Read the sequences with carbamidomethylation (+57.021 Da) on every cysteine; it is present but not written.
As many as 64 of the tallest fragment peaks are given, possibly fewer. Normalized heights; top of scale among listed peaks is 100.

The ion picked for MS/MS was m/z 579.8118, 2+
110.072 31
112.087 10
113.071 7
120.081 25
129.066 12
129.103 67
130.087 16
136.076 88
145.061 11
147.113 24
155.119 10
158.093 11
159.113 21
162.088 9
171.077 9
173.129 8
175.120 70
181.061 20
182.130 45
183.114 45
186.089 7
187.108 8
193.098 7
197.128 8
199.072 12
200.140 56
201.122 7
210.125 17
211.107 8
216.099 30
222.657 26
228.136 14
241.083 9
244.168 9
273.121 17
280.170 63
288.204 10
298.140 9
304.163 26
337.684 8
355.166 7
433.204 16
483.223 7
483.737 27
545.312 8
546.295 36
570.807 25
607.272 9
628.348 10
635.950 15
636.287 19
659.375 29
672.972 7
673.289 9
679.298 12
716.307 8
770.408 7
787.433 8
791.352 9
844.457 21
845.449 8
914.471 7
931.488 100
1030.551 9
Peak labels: 931.488: y8, 175.120: y1, 200.140: a2, 546.295: y4, 659.375: y5, 304.163: y2, 570.807: precursor-18^2, 844.457: y7, 273.121: internal SGQ, 210.125: b2-18, 433.204: y3, 228.136: b2, 158.093: y1-17, 112.087: imm. R-17, 1030.551: y9, 298.140: b3-17, 211.107: b2-17, 787.433: y6, 483.223: b5-17, 770.408: y6-17, 355.166: b4-17
Candidate: QVSGQLLEER
Probability correct: 0.99
Modifications: none
Chemical formula: C48H83N15O18
Calculated mass: 1157.6041 Da
Mass error: +4.3 ppm
Explained intensity: 39%
Backbone bonds with an ion: 9 of 9
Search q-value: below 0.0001
From protein: Mitotic spindle assembly checkpoint protein MAD1 (MAD1L1, Q9Y6D9)
Location: 375-384
Organism: Homo sapiens
Observed mass: 1157.609 Da

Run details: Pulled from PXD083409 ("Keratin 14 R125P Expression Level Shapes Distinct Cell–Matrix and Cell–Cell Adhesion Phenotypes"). Derived from Homo sapiens. The study asks how the expression level of the dominant keratin 14 R125P mutation, which causes epidermolysis bullosa simplex, reshapes the adhesome and matrisome. Integrin adhesion complexes were isolated from isogenic human keratinocyte lines expressing defined ratios of wild-type and mutant K14 and quantified by label-free spectral-count proteomics. Sample conditions: material: integrin adhesion complexes from keratinocytes; time: 72 h culture; extract: DTBP-crosslinked integrin adhesion complex isolation, in-gel trypsin digestion. Protease for the digest: trypsin. MS instrument: Q Exactive HF.